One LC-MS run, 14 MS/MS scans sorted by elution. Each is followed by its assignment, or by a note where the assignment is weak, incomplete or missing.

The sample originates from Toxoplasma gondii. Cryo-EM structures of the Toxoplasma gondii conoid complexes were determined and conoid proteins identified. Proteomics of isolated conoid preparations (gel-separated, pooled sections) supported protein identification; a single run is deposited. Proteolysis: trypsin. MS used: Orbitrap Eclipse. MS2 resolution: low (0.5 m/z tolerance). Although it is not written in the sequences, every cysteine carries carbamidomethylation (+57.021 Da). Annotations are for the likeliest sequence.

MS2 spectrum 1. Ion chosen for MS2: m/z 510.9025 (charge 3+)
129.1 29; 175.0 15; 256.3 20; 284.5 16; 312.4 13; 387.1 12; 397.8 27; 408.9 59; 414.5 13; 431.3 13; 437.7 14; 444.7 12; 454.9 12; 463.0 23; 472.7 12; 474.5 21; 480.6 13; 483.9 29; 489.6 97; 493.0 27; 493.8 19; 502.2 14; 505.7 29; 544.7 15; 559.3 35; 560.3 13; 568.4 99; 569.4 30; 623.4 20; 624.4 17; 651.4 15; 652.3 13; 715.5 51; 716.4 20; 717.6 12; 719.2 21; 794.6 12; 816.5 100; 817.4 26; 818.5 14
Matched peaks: 175.0 is y1+, 431.3 is y3+, 559.3 is y4+, 719.2 is y5+, 816.5 is y6+, 408.9 is y6++, 256.3 is b4++, 568.4 is b5+, 715.5 is b6+, 397.8 is b7-H2O++, 129.1 is a1+, 560.3 is y4+ isotope, 569.4 is b5+ isotope, 716.4 is b6+ isotope, 817.4 is y6+ isotope
Top hit: RPEQGM[Oxidation]PCQQQR
Confidence in the match: fairly high
Chemical formula: C59H99N23O21S2
Calculated monoisotopic mass: 1529.6827 Da
Stretches of unproven order: R1-Q4

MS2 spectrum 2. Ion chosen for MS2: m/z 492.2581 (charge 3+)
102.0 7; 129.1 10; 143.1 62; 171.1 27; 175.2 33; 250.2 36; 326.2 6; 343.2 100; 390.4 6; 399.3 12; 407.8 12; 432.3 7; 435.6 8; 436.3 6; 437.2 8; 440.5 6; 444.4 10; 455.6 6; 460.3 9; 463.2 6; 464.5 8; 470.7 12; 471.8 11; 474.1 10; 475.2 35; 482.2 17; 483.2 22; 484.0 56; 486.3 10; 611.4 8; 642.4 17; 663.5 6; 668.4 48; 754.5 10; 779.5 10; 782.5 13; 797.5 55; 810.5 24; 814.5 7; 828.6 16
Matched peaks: none made
Top hit: none found

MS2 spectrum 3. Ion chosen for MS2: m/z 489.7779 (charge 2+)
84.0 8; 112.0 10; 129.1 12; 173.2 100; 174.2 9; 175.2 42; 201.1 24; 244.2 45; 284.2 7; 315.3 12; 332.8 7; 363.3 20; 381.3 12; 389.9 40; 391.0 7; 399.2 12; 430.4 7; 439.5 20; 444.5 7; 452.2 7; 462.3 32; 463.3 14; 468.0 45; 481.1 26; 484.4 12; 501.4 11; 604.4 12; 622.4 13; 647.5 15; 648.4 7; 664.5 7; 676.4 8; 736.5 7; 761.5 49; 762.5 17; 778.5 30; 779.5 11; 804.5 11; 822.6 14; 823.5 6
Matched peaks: 175.2 is y1+, 430.4 is y3+, 501.4 is y4+, 664.5 is y5+, 332.8 is y5++, 778.5 is y6+, 389.9 is y6++, 439.5 is y7++, 201.1 is b2+, 315.3 is b3+, 804.5 is b7+, 484.4 is y4-NH3+, 647.5 is y5-NH3+, 761.5 is y6-NH3+, 173.2 is a2+, 481.1 is precursor-H2O++, 762.5 is y6-NH3+ isotope, 779.5 is y6+ isotope
Top hit: TVNYAVRR
Confidence in the match: high
Chemical formula: C42H71N15O12
Calculated monoisotopic mass: 977.5407 Da
Stretches of unproven order: V6-R7

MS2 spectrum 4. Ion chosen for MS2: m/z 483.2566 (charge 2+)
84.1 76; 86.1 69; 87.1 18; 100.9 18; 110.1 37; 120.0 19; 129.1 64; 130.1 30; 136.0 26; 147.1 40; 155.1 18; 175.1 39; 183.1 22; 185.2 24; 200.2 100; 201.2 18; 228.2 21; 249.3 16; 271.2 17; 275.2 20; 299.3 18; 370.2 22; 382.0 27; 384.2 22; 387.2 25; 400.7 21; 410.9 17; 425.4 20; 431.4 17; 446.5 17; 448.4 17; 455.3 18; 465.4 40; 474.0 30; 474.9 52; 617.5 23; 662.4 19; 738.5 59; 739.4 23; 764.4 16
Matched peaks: none made
Top hit: unassigned

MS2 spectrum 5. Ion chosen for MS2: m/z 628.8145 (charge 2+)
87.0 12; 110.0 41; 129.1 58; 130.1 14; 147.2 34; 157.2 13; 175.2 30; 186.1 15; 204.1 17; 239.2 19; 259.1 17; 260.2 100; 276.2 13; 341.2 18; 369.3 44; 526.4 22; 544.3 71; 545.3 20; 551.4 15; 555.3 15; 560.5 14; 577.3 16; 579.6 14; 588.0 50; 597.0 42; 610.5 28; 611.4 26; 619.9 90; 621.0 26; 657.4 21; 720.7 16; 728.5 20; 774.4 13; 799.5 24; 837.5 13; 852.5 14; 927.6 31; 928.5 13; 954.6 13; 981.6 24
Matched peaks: 147.2 is y1+, 204.1 is y2+, 544.3 is y6+, 657.4 is y7+, 728.5 is y8+, 799.5 is y9+, 927.6 is y11+, 259.1 is b3+, 129.1 is y1-H2O+, 852.5 is y10-H2O+, 981.6 is y12-NH3+, 369.3 is b5-H2O+, 619.9 is precursor-H2O++, 545.3 is y6+ isotope, 928.5 is y11+ isotope
Top hit: GSNAGAAALPAGDGK
Confidence in the match: high
Chemical formula: C51H85N17O20
Calculated monoisotopic mass: 1255.6157 Da
Stretches of unproven order: G1-N3, G5-A6, P10-D13

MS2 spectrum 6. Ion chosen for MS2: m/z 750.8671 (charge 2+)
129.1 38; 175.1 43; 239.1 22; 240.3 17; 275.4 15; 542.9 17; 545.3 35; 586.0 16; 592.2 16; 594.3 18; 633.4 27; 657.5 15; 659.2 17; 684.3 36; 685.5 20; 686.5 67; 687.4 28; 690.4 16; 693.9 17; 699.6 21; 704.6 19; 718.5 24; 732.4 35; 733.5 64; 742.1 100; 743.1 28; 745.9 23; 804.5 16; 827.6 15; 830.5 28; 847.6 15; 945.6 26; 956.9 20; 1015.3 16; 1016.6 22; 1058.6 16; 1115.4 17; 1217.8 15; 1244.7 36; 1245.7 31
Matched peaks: 175.1 is y1+, 545.3 is y5+, 830.5 is y8+, 945.6 is y9+, 1058.6 is y10+, 594.3 is y11++, 1244.7 is y12+, 239.1 is b2-H2O+, 742.1 is precursor-H2O++, 1245.7 is y12+ isotope
Top hit: QKGELDGEVPEGSR
Confidence in the match: high
Chemical formula: C61H101N19O25
Calculated monoisotopic mass: 1499.7216 Da
Stretches of unproven order: Q1-K2, G7-V9, P10-S13

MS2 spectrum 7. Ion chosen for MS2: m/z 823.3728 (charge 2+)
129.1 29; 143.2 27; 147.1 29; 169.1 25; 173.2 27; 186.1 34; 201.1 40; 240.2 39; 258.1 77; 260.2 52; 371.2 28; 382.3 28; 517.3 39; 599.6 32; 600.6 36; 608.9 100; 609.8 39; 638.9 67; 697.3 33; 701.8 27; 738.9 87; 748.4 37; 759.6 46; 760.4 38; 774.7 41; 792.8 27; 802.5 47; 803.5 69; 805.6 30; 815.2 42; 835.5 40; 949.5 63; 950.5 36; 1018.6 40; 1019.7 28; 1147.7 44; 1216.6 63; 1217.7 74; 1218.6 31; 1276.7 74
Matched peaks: 517.3 is y5+, 748.4 is y8+, 835.5 is y9+, 949.5 is y10+, 1216.6 is y13+, 608.9 is y13++, 186.1 is b2+, 697.3 is b7+, 169.1 is b2-NH3+, 950.5 is y10+ isotope
Top hit: GQEDPGLNSGSSPASSR
Confidence in the match: fairly high
Chemical formula: C64H104N22O29
Calculated monoisotopic mass: 1644.7340 Da
Stretches of unproven order: G1-Q2, E3-D4, P5-L7, G10-S12, P13-R17

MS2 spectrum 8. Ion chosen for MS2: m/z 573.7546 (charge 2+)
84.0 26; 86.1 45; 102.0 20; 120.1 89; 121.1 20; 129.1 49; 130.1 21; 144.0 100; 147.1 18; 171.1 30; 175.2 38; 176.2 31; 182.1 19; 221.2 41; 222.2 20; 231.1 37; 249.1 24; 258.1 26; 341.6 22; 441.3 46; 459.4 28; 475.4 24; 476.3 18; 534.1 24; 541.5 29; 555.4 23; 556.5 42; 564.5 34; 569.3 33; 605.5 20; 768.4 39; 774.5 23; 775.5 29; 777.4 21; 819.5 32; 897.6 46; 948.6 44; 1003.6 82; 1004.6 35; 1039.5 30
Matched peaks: 175.2 is y1+, 534.1 is y4+, 819.5 is y6+, 231.1 is b2+, 102.0 is a1+, 564.5 is precursor-H2O++
Top hit: ETPREDDER
Confidence in the match: low

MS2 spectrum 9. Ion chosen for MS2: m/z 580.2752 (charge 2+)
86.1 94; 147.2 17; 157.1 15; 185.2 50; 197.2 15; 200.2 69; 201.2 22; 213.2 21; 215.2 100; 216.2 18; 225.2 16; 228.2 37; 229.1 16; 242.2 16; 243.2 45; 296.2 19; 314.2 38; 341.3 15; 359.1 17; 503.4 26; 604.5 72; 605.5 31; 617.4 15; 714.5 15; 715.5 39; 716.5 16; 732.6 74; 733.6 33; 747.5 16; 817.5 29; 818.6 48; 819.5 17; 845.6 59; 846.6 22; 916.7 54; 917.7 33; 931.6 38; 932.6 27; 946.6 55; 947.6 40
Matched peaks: none made
Top hit: not identified

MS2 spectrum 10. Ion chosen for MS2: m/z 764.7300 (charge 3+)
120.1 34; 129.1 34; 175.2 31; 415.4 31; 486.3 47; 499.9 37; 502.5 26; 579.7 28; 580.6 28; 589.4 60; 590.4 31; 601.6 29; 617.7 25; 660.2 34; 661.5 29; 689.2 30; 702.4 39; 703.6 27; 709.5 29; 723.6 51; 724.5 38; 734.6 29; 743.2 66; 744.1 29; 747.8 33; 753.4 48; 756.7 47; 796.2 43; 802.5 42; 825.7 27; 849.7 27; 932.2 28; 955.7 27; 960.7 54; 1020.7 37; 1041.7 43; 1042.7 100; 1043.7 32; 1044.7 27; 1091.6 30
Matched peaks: none made
Top hit: none found

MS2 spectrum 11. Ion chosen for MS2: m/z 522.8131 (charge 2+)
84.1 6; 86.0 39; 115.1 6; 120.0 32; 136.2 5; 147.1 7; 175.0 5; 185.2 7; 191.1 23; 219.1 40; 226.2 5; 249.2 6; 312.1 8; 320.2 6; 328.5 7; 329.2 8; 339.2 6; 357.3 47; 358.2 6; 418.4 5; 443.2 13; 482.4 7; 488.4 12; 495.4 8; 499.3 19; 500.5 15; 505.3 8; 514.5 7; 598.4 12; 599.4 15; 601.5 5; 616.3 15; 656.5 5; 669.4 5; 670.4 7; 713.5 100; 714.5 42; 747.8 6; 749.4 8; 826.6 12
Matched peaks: none made
Top hit: no reliable match

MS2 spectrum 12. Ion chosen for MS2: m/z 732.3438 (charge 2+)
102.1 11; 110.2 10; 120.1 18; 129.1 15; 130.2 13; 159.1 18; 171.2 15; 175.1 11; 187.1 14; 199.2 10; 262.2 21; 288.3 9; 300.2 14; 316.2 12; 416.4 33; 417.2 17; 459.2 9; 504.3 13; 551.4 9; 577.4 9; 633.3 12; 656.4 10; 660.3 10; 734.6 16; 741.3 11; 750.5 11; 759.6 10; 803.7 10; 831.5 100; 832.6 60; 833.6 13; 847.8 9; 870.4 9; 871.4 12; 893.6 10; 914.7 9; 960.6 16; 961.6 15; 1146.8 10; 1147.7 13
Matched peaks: 175.1 is y1+, 262.2 is y2+, 734.6 is y6+, 831.5 is y7+, 416.4 is y7++, 960.6 is y8+, 504.3 is b4+, 633.3 is b5+, 171.2 is b2-H2O+, 300.2 is b3-H2O+, 120.1 is F immonium, 159.1 is W immonium, 832.6 is y7+ isotope
Top hit: STEWEPPFLDSR
Confidence in the match: fairly high
Chemical formula: C66H94N16O22
Calculated monoisotopic mass: 1462.6729 Da
Stretches of unproven order: S1-W4, P7-D10

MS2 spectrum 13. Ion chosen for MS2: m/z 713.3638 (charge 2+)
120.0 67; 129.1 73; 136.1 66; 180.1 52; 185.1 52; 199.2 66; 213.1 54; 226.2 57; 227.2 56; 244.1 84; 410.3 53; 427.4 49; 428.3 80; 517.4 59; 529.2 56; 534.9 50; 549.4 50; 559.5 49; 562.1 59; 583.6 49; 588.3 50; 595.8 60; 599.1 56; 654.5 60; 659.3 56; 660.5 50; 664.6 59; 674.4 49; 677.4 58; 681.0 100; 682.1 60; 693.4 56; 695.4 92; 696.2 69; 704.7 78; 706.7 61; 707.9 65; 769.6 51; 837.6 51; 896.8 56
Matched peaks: none made
Top hit: unknown

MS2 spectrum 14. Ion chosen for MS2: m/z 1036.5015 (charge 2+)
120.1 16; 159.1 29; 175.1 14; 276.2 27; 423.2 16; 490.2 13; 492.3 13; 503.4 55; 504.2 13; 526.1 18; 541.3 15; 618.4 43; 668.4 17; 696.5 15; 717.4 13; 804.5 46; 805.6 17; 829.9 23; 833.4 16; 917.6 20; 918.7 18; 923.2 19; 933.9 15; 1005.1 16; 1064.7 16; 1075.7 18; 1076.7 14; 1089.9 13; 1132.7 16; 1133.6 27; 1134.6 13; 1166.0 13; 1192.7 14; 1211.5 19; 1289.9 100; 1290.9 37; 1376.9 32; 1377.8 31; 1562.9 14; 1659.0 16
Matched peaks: none made
Top hit: no peptide assigned